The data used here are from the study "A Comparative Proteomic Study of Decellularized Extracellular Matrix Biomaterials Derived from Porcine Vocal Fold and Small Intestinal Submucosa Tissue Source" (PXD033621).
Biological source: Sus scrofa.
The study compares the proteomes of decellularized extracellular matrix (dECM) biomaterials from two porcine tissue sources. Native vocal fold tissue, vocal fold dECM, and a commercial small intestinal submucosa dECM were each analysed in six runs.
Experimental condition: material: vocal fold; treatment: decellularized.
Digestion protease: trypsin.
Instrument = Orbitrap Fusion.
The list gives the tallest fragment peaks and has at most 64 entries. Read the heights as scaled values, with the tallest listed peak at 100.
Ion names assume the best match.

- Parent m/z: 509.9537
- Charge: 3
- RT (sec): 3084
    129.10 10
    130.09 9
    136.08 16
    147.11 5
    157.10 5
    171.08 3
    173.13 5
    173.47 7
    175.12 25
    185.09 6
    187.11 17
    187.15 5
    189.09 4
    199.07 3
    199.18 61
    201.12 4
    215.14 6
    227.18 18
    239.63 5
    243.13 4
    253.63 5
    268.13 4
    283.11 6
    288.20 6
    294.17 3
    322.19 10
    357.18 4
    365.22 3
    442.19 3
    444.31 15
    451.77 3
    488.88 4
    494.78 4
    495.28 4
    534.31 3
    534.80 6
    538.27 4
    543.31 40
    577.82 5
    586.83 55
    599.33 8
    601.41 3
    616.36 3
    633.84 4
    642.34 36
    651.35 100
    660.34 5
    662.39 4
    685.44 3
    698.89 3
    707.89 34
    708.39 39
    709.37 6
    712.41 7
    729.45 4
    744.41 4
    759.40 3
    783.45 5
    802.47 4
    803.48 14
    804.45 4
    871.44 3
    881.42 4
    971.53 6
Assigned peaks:
175.12	y_1
444.31	y_3
616.36	y_5
729.45	y_6
365.22	y_6^2
494.78	y_9^2
543.31	y_10^2
586.83	y_11^2
651.35	y_12^2
707.89	y_13^2
227.18	b_2
599.33	y_5-NH3
712.41	y_6-NH3
783.45	y_7-NH3
971.53	y_9-NH3
534.31	y_10-H2O^2
534.80	y_10-NH3^2
577.82	y_11-H2O^2
642.34	y_12-H2O^2
698.89	y_13-H2O^2
199.18	a_2
157.10	internal SP-CO
171.08	internal ST-H2O
185.09	internal SP
189.09	internal ST
215.14	internal LE-CO
243.13	internal LE
357.18	internal PSTA
495.28	y_9^2+i
708.39	y_13^2+i
What it could be:
* LLESPSTALGDIRR	95%
Modifications: none | Precursor mass error: -1.6 ppm | Cleavages seen: 9 of 13 | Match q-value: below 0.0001 | Precursor neutral mass: 1526.839 Da | Order not shown by the fragments: S6-A8, G10-D11, I12-R13